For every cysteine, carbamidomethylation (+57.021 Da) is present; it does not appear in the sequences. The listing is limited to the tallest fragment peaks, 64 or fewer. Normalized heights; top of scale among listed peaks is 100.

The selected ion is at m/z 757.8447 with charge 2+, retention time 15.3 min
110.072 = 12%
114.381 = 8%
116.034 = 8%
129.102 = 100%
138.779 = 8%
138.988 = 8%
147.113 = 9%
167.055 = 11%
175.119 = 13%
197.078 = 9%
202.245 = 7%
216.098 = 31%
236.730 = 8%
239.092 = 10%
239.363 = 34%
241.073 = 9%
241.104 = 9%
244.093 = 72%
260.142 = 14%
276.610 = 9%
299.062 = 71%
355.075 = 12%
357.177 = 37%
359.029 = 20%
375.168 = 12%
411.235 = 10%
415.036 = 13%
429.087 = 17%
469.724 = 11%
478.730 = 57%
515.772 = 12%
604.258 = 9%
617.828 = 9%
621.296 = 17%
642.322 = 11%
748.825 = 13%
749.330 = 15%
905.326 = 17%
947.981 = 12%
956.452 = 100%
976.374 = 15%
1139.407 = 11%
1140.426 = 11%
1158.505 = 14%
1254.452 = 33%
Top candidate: NELSDPHTSQGSSR
Est. probability: 90%
Formula: C59H95N21O26 | Source protein: Uncharacterized protein (GL50803_0017283, A8B5I8) | Residues: 898-911 | Neutral mass: 1513.675 Da
Fragment matches: 175.12 = y_1 +R, 621.30 = y_6, 956.45 = y_9 +PHT, 478.73 = y_9^2, 1158.51 = y_11 +SD, 244.09 = b_2 +NE, 357.18 = b_3 +L, 469.72 = y_9-H2O^2, 216.10 = a_2, 749.33 = precursor-NH3^2, 110.07 = imm H

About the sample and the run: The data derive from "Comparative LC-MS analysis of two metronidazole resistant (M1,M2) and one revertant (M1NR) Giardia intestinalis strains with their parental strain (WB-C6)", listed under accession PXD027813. The material is from Giardia lamblia ATCC 50803. The sample: material: trophozoite cells; medium: TYI-S-33; strain: WB-C6; genotype: parental, metronidazole sensitive. Digestion: trypsin. Setup: Q Exactive Plus, HCD.